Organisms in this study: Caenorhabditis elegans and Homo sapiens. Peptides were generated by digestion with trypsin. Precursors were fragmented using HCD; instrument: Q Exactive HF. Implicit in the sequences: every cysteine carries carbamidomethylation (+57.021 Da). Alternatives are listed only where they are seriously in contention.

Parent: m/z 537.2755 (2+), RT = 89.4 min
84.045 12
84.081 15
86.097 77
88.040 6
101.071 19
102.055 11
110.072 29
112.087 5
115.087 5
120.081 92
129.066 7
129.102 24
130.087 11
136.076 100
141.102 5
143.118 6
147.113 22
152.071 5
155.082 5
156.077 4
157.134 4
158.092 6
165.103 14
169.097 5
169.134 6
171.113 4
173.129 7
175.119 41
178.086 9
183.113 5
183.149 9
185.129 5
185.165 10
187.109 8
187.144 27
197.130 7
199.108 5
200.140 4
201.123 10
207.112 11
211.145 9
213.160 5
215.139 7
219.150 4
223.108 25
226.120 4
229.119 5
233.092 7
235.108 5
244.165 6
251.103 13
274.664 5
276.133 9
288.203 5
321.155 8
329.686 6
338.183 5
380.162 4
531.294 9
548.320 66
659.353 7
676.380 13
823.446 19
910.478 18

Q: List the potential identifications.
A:
  YSFQPIYR (confidence 99%)

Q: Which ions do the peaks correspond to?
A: 175.119 [y1], 338.183 [y2], 548.320 [y4], 274.664 [y4²⁺], 676.380 [y5], 823.446 [y6], 910.478 [y7], 251.103 [b2], 158.092 [y1-NH3], 321.155 [y2-NH3], 531.294 [y4-NH3], 659.353 [y5-NH3], 233.092 [b2-H2O], 380.162 [b3-H2O], 223.108 [a2], 183.149 [PI-CO internal], 207.112 [SF-CO internal], 211.145 [PI internal], 226.120 [QP internal], 235.108 [SF internal], 276.133 [FQ internal], 84.045 [imm. Q-NH3], 86.097 [imm. L/I], 101.071 [imm. Q], 112.087 [imm. R-NH3], 120.081 [imm. F], 136.076 [imm. Y]

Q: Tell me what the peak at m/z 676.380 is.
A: m/z 676.380 = y5; the last 5 residues (QPIYR), charge 1+.

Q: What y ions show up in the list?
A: y1, y2, y4, y5, y6 and y7.